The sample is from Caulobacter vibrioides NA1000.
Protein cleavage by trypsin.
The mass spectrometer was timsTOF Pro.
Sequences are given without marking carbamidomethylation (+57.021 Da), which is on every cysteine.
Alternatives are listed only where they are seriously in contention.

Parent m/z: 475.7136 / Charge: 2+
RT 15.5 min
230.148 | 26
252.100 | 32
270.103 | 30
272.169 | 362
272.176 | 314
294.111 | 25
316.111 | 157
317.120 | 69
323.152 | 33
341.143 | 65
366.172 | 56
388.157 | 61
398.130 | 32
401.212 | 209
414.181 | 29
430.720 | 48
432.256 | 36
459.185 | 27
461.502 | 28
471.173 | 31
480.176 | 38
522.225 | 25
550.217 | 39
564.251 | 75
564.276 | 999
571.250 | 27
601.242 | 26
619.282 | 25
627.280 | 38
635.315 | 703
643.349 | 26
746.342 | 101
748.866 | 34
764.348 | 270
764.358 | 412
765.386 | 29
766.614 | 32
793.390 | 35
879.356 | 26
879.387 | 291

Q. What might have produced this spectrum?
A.
#1 ADQ[+0.9840]AYEPR (99%)

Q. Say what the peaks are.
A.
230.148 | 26 ?
252.100 | 32 ?
270.103 | 30 ?
272.169 | 362 y(2)
272.176 | 314 ?
294.111 | 25 ?
316.111 | 157 b(3)
317.120 | 69 ?
323.152 | 33 ?
341.143 | 65 ?
366.172 | 56 ?
388.157 | 61 ?
398.130 | 32 ?
401.212 | 209 y(3)
414.181 | 29 ?
430.720 | 48 ?
432.256 | 36 ?
459.185 | 27 ?
461.502 | 28 ?
471.173 | 31 ?
480.176 | 38 ?
522.225 | 25 ?
550.217 | 39 b(5)
564.251 | 75 ?
564.276 | 999 y(4)
571.250 | 27 ?
601.242 | 26 ?
619.282 | 25 ?
627.280 | 38 ?
635.315 | 703 y(5)
643.349 | 26 ?
746.342 | 101 y(6)-H2O
748.866 | 34 ?
764.348 | 270 ?
764.358 | 412 y(6)
765.386 | 29 ?
766.614 | 32 ?
793.390 | 35 ?
879.356 | 26 ?
879.387 | 291 y(7)

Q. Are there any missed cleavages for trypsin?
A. Missed cleavages: none.

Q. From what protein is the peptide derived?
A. Large ribosomal subunit protein uL5 (rplE, B8H4E6), residues 2 to 9.